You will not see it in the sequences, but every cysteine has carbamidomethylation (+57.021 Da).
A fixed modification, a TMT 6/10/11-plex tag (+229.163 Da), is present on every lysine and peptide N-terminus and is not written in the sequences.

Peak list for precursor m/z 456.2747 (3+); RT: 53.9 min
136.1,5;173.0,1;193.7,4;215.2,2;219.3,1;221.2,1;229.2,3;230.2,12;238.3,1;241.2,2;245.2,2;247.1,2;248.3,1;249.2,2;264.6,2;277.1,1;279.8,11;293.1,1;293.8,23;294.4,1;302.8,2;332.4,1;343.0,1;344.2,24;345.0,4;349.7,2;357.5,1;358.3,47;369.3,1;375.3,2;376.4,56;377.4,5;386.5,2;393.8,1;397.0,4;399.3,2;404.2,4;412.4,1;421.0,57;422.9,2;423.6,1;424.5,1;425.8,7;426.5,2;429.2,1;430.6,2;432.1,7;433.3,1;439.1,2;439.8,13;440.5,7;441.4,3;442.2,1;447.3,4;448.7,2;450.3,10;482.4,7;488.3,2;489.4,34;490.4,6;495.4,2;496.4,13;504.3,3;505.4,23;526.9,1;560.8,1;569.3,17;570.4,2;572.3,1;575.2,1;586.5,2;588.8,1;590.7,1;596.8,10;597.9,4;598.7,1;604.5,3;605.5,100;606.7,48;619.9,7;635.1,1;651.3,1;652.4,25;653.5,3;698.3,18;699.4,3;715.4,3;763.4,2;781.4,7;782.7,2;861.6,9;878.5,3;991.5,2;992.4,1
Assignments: 376.4 is y1 +K, 489.4 is y2 +L, 652.4 is y3 +Y, 781.4 is y4 +E, 293.8 is b3++ +ERA, 715.4 is b4 +E, 358.3 is b4++, 878.5 is b5 +Y, 439.8 is b5++, 496.4 is b6++ +L, 569.3 is b3-NH3, 698.3 is b4-NH3, 450.3 is p-H2O+++, 136.1 is imm. Y, 377.4 is y1 isotope, 490.4 is y2 isotope, 570.4 is b3-NH3 isotope, 653.5 is y3 isotope, 699.4 is b4-NH3 isotope
Hits:
  ERAEYLK | highly likely, 95%
Molecular formula: C56[13C]8H105N13[15N]2O17 | Calculated monoisotopic mass: 1365.8022 Da | Explained intensity: 40% | Neutral mass: 1365.802 Da | Order taken from the database: E1-A3

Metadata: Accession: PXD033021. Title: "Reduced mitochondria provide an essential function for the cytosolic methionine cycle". The material is from Paratrimastix pyriformis. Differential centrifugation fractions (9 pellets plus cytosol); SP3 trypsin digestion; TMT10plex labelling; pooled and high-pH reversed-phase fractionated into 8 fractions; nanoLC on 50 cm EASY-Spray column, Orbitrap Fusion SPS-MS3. Conditions of this sample: material: cells; tmt channels: differential centrifugation subcellular fractions (LOPIT). The digesting enzyme was trypsin. MS/MS on Orbitrap Fusion, fragmentation by CID. MS2 resolution: low (0.5 m/z tolerance).